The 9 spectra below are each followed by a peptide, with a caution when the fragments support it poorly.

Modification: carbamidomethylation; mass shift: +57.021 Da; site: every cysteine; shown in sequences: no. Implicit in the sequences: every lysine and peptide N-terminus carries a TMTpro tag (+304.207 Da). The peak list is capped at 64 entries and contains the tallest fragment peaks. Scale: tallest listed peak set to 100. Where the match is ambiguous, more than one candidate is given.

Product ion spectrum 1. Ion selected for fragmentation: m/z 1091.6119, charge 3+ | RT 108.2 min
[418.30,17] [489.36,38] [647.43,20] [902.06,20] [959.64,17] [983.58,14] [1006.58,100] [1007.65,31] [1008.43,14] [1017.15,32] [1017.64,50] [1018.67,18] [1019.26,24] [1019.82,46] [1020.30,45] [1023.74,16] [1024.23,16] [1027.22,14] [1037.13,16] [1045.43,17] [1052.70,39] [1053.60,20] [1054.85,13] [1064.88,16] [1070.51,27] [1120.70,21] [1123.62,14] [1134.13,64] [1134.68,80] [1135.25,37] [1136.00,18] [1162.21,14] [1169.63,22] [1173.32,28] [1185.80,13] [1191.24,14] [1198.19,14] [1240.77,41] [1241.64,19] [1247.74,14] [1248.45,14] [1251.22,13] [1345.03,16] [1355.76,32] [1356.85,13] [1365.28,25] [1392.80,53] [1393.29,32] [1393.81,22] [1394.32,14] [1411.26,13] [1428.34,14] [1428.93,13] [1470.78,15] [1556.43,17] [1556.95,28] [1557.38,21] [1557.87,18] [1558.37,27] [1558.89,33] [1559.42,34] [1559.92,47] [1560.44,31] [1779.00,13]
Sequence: LAPGTIVEVWKDN[+0.9840]AYPEELSK
How sure: good, 90%
Interpreted peaks: 1006.58 [y6]; 1134.13 [b15++]; 1392.80 [y19++]; 1240.77 [y8]; 1052.70 [b14++]; 489.36 [b2]; 1017.15 [b13++]; 1355.76 [y9]; 1007.65 [y6 isotope]; 1169.63 [y7]; 902.06 [b11++]; 1241.64 [y8 isotope]; 418.30 [b1]; 1045.43 [y12++]; 959.64 [b12++]; 1470.78 [y10]; 1428.34 [y20++]; 1356.85 [y9 isotope]

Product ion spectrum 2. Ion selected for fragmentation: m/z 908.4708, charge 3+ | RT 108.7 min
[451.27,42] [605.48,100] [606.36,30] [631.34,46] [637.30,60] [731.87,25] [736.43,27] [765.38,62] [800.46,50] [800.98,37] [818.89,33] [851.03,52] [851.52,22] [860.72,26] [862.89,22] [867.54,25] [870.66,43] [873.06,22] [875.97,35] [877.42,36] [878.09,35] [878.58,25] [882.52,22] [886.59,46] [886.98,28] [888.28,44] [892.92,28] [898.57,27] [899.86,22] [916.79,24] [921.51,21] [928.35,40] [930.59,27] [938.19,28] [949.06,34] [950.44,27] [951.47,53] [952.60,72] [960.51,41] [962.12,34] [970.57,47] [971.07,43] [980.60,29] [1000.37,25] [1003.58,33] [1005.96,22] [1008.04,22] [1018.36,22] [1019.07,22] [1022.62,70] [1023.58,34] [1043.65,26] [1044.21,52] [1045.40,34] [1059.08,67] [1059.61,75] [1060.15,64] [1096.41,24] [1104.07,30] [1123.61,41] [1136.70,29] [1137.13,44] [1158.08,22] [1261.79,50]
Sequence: HLMTLVM[+15.9949]DPLQ[+0.9840]TASVQWFER
How sure: tentative, 45%
Close rivals: HLMTLVM[+15.9949]DPLQTASVQWFER with an M+1 precursor (speculative, 30%); HLM[+15.9949]TLVMDPLQTASVQWFER with an M+1 precursor (speculative, 15%)
Interpreted peaks (top candidate): 1022.62 [y8]; 765.38 [y5]; 637.30 [y4]; 951.47 [y7]; 1044.21 [b16++]; 1261.79 [b8]; 631.34 [b8++]; 1137.13 [b17++]; 451.27 [y3]; 1123.61 [y9]; 800.98 [b11++]; 1023.58 [y8 isotope]; 886.98 [b13++]; 930.59 [b14++]; 736.43 [b10++]; 731.87 [y12++]; 862.89 [y14++]; 851.52 [b12++]; 882.52 [b5-H2O]; 921.51 [b14-H2O++]

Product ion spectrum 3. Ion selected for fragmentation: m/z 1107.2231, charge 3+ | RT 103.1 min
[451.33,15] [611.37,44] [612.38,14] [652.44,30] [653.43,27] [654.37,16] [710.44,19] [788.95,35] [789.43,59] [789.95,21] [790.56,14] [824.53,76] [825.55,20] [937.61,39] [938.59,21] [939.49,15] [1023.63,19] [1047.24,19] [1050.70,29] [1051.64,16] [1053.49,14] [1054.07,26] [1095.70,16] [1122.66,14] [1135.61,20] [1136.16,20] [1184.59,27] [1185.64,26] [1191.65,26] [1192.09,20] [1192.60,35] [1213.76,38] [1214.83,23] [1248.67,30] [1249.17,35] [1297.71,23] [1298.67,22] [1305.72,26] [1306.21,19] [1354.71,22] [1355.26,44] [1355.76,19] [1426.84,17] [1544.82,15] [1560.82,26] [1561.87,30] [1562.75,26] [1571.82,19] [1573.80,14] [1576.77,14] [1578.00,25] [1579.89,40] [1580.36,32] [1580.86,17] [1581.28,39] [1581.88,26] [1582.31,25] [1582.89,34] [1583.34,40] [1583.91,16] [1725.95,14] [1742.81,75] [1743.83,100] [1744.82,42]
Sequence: YSEN[+0.9840]WEAITATGDPEHYLINVCK
How sure: fair, 70%
Interpreted peaks: 1743.83 [b13]; 824.53 [y4]; 611.37 [y2]; 1355.26 [b21++]; 1744.82 [b13 isotope]; 937.61 [y5]; 1213.76 [y7]; 788.95 [y10++]; 1248.67 [b19++]; 1050.70 [y6]; 1305.72 [b20++]; 1054.07 [b16++]; 1214.83 [y7 isotope]; 938.59 [y5 isotope]; 1192.09 [b18++]; 1135.61 [b17++]; 825.55 [y4 isotope]; 710.44 [y3]; 1571.82 [b11]; 1051.64 [y6 isotope]; 451.33 [y1]; 1576.77 [y10]; 612.38 [y2 isotope]

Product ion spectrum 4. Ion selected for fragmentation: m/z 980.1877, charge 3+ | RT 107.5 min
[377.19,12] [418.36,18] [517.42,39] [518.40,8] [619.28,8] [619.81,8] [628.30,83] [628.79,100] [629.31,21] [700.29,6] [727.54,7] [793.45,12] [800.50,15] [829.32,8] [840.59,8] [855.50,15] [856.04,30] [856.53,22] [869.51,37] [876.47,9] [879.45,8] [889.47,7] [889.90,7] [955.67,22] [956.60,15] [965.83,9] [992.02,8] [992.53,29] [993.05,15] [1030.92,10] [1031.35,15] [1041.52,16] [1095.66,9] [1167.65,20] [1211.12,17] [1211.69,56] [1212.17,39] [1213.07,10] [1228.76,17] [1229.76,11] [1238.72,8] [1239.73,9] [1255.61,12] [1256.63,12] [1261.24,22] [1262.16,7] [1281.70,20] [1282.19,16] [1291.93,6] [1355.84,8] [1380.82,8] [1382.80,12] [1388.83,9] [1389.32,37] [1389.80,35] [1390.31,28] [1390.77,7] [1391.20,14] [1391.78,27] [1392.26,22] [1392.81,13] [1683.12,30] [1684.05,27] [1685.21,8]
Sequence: LVPLLDTGDIIIDGGN[+0.9840]SEYRDTTR
How sure: speculative, 25%
Close rivals: LVPLLDTGDIIIDGGNSEYRDTTR with an M+1 precursor (speculative, 15%)
Interpreted peaks (top candidate): 628.30 [y17+++]; 1211.69 [y22++]; 517.42 [b2]; 1683.12 [b13]; 856.04 [y15++]; 992.53 [y18++]; 1684.05 [b13 isotope]; 955.67 [b6]; 1261.24 [y23++]; 1281.70 [b21++]; 418.36 [b1]; 1228.76 [b9]; 1382.80 [b23++]; 377.19 [y3]; 1256.63 [y11]; 793.45 [y6-H2O]; 1229.76 [b9 isotope]; 1095.66 [b8-H2O]; 840.59 [b5]; 518.40 [b2 isotope]; 889.90 [b15-H2O++]; 727.54 [b4]; 700.29 [y19+++]

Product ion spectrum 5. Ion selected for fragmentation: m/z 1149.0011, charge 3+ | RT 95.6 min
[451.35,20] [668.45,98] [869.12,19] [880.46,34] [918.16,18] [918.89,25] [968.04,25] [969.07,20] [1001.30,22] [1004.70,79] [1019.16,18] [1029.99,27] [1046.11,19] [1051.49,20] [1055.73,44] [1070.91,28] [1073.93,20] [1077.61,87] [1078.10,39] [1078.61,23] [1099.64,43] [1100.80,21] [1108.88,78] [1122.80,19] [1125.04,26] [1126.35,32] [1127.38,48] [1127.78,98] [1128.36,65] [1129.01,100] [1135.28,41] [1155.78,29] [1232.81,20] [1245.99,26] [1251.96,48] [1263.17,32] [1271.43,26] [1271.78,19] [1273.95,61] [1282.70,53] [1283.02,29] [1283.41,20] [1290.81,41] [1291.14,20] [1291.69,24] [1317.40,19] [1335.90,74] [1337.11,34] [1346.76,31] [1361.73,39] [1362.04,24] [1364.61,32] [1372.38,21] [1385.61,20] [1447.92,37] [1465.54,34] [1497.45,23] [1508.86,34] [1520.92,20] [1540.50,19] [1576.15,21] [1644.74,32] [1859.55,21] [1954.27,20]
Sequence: VETGVLKPGM[+15.9949]VVTFAPVNVTTEVK with an M+1 precursor
How sure: speculative, 25%
Interpreted peaks: 668.45 [b7++]; 1077.61 [b15++]; 1335.90 [b7]; 1282.70 [b19++]; 1290.81 [y9]; 1361.73 [y10]; 1447.92 [b22++]; 1508.86 [y11]; 1126.35 [b16++]; 1271.43 [y18++]; 918.89 [y20+++]; 1497.45 [b23++]; 451.35 [y1]; 1520.92 [y23++]; 1232.81 [b18++]; 1046.11 [y17-H2O++]; 918.16 [b12++]

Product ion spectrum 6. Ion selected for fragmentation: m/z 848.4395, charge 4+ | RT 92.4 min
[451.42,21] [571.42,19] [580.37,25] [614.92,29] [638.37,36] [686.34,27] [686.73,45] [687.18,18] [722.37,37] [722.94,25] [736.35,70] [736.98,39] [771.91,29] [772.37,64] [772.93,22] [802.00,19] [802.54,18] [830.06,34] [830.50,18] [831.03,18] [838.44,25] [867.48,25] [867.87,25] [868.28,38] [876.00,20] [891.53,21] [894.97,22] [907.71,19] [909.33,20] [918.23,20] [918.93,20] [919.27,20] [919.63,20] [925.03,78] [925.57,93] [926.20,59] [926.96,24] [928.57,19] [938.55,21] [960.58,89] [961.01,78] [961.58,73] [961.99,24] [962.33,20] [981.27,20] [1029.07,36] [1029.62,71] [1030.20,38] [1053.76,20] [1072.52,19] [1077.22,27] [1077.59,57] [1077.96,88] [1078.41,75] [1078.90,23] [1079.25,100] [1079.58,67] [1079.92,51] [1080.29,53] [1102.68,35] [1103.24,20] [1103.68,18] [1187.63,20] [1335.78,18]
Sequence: AFN[+0.9840]AETFTFHADMCTLSEKEK
How sure: good, 95%
Interpreted peaks: 960.58 [y11++]; 925.03 [y10++]; 736.35 [b10++]; 772.37 [b11++]; 686.73 [y12+++]; 1029.07 [y12++]; 638.37 [b3]; 1102.68 [y13++]; 614.92 [y5++]; 580.37 [y2]; 838.44 [b5]; 867.48 [y9++]; 894.97 [b13++ or y17+++]; 451.42 [y1]; 1187.63 [b8]; 571.42 [y4++]; 802.00 [y8++]

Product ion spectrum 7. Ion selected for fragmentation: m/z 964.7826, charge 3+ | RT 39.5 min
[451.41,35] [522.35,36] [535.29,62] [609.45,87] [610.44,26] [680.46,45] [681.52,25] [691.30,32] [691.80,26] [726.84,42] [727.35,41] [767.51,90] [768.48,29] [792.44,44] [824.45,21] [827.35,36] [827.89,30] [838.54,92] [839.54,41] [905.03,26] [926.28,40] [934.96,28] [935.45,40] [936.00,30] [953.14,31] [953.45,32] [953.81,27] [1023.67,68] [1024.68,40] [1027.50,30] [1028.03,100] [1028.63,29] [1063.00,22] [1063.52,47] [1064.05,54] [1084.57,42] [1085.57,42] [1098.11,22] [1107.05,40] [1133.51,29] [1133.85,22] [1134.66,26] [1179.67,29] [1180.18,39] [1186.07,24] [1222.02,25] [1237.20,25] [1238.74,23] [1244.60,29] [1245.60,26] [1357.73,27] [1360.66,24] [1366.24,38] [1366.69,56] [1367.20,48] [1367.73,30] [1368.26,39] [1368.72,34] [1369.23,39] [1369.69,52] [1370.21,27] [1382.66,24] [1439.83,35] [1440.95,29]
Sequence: DDAGEYECHASN[+0.9840]SQGQASASAK
How sure: fair, 65%
Close rivals: DDAGEYECHASNSQGQASASAK with an M+1 precursor (speculative, 15%); DDAGEYECHASNSQ[+0.9840]GQASASAK (speculative, 5%)
Interpreted peaks (top candidate): 1028.03 [b16++]; 838.54 [y6]; 767.51 [y5]; 609.45 [y3]; 1023.67 [y8]; 535.29 [b2]; 1063.52 [b17++]; 680.46 [y4]; 792.44 [b5]; 1084.57 [b7]; 726.84 [b10++]; 839.54 [y6 isotope]; 935.45 [b14++]; 1107.05 [b18++]; 1024.68 [y8 isotope]; 522.35 [y2]; 451.41 [y1]; 691.30 [b9++]; 827.89 [b12++]; 1179.67 [y20++]; 1133.51 [b19-H2O++]; 1244.60 [b8]; 768.48 [y5 isotope]; 610.44 [y3 isotope]; 905.03 [y15++]; 1245.60 [b8 isotope]; 1237.20 [y21++]; 681.52 [y4 isotope]; 1186.07 [b20++]; 1238.74 [y10]; 1098.11 [b18-H2O++]

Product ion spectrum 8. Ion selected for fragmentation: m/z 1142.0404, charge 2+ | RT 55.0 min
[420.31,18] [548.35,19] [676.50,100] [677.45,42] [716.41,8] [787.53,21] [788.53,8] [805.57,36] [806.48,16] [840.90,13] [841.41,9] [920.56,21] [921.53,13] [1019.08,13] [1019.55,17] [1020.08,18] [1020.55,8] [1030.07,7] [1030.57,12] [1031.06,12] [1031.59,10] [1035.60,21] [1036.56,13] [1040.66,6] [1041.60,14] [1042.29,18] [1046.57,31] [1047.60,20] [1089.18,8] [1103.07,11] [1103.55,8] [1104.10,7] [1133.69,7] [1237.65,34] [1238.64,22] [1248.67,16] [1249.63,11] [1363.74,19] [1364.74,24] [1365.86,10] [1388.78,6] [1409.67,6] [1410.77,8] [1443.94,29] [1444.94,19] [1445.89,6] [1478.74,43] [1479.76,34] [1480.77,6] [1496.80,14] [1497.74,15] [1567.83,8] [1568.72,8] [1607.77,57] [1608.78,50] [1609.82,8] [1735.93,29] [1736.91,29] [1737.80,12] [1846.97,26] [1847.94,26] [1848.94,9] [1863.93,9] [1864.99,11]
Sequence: DQPAASGDSDDDEPPPLPR
How sure: firm, 99%
Termini: one end was not made by the enzyme
Interpreted peaks: 676.50 [y6]; 1607.77 [b13]; 1608.78 [b13 isotope]; 1478.74 [b12]; 677.45 [y6 isotope]; 805.57 [y7]; 1479.76 [b12 isotope]; 1237.65 [y11]; 1046.57 [b8]; 1735.93 [y17]; 1736.91 [y17 isotope]; 1846.97 [y18-NH3]; 1847.94 [y18-NH3 isotope]; 1238.64 [y11 isotope]; 920.56 [y8]; 1035.60 [y9]; 787.53 [b5]; 1047.60 [b8 isotope]; 1363.74 [b11]; 548.35 [b2]; 420.31 [b1]; 806.48 [y7 isotope]; 1248.67 [b10]; 1497.74 [y14 isotope]; 1496.80 [y14]; 1036.56 [y9 isotope]; 921.53 [y8 isotope]; 1864.99 [y18 isotope]; 1249.63 [b10 isotope]; 1863.93 [y18]; 716.41 [b4]; 1568.72 [y15 isotope]; 1567.83 [y15]; 1409.67 [y13]

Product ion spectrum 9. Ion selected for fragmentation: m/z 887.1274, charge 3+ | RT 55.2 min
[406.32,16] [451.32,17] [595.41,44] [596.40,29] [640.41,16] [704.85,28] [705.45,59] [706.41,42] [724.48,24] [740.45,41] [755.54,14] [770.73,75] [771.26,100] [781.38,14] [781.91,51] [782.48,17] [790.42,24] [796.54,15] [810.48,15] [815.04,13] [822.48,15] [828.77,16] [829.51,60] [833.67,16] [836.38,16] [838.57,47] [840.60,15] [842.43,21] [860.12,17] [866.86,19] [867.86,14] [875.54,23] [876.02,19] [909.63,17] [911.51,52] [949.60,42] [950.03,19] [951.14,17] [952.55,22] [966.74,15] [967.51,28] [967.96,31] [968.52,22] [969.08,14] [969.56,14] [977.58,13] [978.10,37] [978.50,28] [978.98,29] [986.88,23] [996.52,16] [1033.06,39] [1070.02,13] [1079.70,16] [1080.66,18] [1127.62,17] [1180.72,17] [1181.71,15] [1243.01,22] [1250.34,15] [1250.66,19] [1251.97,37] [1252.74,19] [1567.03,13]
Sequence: TPSDHHNWQ[+0.9840]ATLQNESGK
How sure: tentative, 40%
Close rivals: TPSDHHN[+0.9840]WQATLQNESGK (speculative, 30%); TPSDHHNWQATLQ[+0.9840]NESGK (speculative, 15%)
These differ only in where the modification sits.
Interpreted peaks (top candidate): 705.45 [b4]; 911.51 [b13++]; 781.91 [b11-H2O++]; 838.57 [y5]; 595.41 [y3]; 949.60 [y6-NH3]; 740.45 [b10++]; 1033.06 [b15++]; 978.10 [y14++]; 704.85 [b9++]; 724.48 [y4]; 842.43 [b5]; 909.63 [y13++]; 1127.62 [y17++]; 451.32 [y1]; 1180.72 [y8]; 1079.70 [y7]; 406.32 [b1]; 1181.71 [y8 isotope]

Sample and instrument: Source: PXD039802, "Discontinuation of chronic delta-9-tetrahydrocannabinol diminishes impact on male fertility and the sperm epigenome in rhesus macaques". This one is from Macaca mulatta. Digested with trypsin. Note that the instrument was Orbitrap Fusion. MS2 resolution: low (0.5 m/z tolerance).